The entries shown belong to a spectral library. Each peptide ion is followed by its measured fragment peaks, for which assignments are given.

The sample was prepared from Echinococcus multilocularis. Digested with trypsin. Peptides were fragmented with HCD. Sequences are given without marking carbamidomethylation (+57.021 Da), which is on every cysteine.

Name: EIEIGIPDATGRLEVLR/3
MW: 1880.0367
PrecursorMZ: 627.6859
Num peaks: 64
130.086 28
136.076 115
141.065 31
143.118 125 internal IG-CO
146.226 26
147.113 55
148.059 34
159.092 101
169.101 30
170.117 43
171.113 71 internal IG
175.119 459 y1
183.149 50
185.128 33
187.106 33
197.129 413
199.181 42
201.123 53 internal EV-CO
206.988 32
213.087 82 internal PD
215.139 766 a2
217.136 100
225.123 231 b2-H2O
226.123 28
229.118 37 internal EV
233.164 52
235.108 78
243.133 226 b2
254.150 37
284.196 56 internal IGI
290.145 62
300.155 87 internal EIG
302.639 230
317.916 33
326.171 36 internal IPD
354.166 135 b3-H2O
372.175 79 b3
387.273 84 y3
504.824 39
507.806 586 y9^2
524.274 37 b5-H2O
542.276 37 b5
583.514 30
605.330 155 y11-NH3^2
613.846 999 y11^2
613.944 21
661.875 36 y12-NH3^2
670.383 95 y12^2
698.899 851 y13^2
732.934 71
733.448 41
755.440 434 y14^2
806.426 37
810.955 139 y15-H2O^2
819.959 431 y15^2
892.469 51
899.450 42
939.485 37
966.519 32
997.581 44 y9-NH3
1112.584 58
1194.667 35
1209.654 121 y11-NH3
1918.013 35
Estimated probability: 99%

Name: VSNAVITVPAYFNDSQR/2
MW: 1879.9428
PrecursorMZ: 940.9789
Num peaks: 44
158.092 27 y1-NH3
171.112 25 internal AV
172.609 22
175.120 47 y1
193.431 25
202.082 34 internal SN
216.058 247
258.487 28
273.120 163 internal SNA
283.140 39 b3-H2O
285.156 85 internal NAV
296.197 37
301.152 90 b3
302.642 124
309.156 22
327.167 34
344.192 67 a4
354.175 52 b4-H2O
355.162 55 b4-NH3
371.506 26
372.188 376 b4
390.211 136 y3
426.236 80
443.261 69 a5
444.547 26
454.229 40 b5-NH3
455.225 34
471.254 116 b5
485.272 85
537.270 37
554.297 160
555.286 27
653.365 53
667.377 57 b7-H2O
685.379 40 b7
708.281 30
1030.449 32
1080.481 48 y9-NH3
1097.500 999 y9
1196.563 100 y10
1197.588 27
1297.614 241 y11
1410.698 182 y12
1509.781 35 y13
Estimated probability: 99%